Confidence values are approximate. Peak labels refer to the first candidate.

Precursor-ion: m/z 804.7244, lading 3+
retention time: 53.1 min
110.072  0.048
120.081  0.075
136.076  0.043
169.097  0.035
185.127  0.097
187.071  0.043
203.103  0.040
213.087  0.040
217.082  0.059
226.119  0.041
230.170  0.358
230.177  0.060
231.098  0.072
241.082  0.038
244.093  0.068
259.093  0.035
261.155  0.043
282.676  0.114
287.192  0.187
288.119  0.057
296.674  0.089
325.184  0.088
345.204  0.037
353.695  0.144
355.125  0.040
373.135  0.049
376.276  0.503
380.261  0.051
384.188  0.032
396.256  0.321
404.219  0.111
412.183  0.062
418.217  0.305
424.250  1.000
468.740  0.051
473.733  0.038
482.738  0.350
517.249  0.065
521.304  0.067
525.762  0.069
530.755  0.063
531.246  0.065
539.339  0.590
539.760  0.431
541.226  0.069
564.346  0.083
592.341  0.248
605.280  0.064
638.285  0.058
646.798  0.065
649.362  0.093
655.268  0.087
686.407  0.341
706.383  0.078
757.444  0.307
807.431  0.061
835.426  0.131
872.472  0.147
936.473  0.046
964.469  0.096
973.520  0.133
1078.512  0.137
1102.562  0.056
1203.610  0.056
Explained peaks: 376.276 is y1, 539.339 is y2, 686.407 is y3, 757.444 is y4, 872.472 is y5, 973.520 is y6, 1102.562 is y7, 1203.610 is y8, 287.192 is b1, 424.250 is b2, 521.304 is b3, 261.155 is b3 2+, 592.341 is b4, 296.674 is b4 2+, 649.362 is b5, 325.184 is b5 2+, 706.383 is b6, 353.695 is b6 2+, 835.426 is b7, 418.217 is b7 2+, 964.469 is b8, 482.738 is b8 2+, 1078.512 is b9, 539.760 is b9 2+, 605.280 is b10 2+, 473.733 is b8-H2O 2+, 530.755 is b9-H2O 2+, 531.246 is b9-NH3 2+, 646.798 is b11-H2O 2+, 396.256 is a2, 564.346 is a4, 807.431 is a7, 936.473 is a8, 169.097 is internal PA, 187.071 is internal GE, 203.103 is internal TE-CO, 213.087 is internal TE-H2O, 217.082 is internal TD, 226.119 is internal PAG, 231.098 is internal TE, 241.082 is internal EE-H2O, 244.093 is internal EN, 259.093 is internal EE, 288.119 is internal TDA, 355.125 is internal EEN-H2O, 373.135 is internal EEN, 412.183 is internal PAGGE, 541.226 is internal PAGGEE, 110.072 is immonium H, 120.081 is immonium F, 136.076 is immonium Y, 230.170 is cleaved tag
Peptide: [+229.1629]-GHPAGGEENMTETDAFYK[+229.1629]
Est. probability: 99%
Mods: a TMT 6/10/11-plex tag on the N-terminus and a TMT 6/10/11-plex tag on K18
Calculated monoisotopic mass: 2411.1469 Da
Precursor error: +1.8 ppm
Share of listed intensity explained: 90%
Bond coverage: 17 of 17
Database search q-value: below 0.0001
Protein match: Caspase-6 (CASP6, P55212)
Protein positions: 10-27
Precursor neutral mass: 2411.151 Da

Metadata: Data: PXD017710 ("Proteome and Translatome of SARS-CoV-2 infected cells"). Sampled organism(s): Homo sapiens. Recorded for this sample: run type: fraction series; material: cells; fraction: 2. The peptides come from proteins digested with trypsin. Acquisition: HCD on Q Exactive HF.